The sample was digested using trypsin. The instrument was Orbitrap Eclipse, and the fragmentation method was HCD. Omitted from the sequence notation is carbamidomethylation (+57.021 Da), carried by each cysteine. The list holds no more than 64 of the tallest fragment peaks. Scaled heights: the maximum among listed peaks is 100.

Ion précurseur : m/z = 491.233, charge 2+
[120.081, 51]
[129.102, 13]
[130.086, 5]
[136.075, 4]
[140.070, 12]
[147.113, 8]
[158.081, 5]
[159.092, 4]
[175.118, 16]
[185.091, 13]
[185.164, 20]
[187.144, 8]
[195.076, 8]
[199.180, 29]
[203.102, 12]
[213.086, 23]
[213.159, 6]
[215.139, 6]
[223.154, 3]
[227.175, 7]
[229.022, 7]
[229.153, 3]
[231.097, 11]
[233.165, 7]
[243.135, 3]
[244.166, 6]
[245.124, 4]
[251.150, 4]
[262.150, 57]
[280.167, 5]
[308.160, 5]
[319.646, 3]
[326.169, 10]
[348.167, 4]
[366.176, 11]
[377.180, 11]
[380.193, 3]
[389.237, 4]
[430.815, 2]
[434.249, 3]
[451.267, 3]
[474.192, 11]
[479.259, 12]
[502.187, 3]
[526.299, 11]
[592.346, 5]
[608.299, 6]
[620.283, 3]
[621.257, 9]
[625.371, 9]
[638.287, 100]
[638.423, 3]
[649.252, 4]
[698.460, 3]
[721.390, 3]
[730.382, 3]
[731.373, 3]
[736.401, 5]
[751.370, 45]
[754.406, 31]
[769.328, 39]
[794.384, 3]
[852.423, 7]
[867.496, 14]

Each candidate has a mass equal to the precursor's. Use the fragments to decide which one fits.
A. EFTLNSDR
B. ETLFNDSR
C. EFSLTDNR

B fits best. Matched b and y ions: 3 for A, 8 for B and 2 for C.

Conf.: almost certain, 99%
Ions assigned: y1 175.12, y2 262.15, y3 377.18, y5 638.29, y5^2 319.65, y6 751.37, y7 852.42, b2 231.10, y2-NH3 245.12, y4-NH3 474.19, y5-H2O 620.28, y5-NH3 621.26, b2-H2O 213.09, b3-H2O 326.17, a2 203.10, int(TL-CO) 187.14, int(TL) 215.14, Imm-F 120.08
Likely also present: IIEVHIEK, 2+, precursor 490.79. Ions: y1 147.11, b2 227.18, y3 389.24, y4 526.30, b5 592.35, y6 754.41, y7 867.50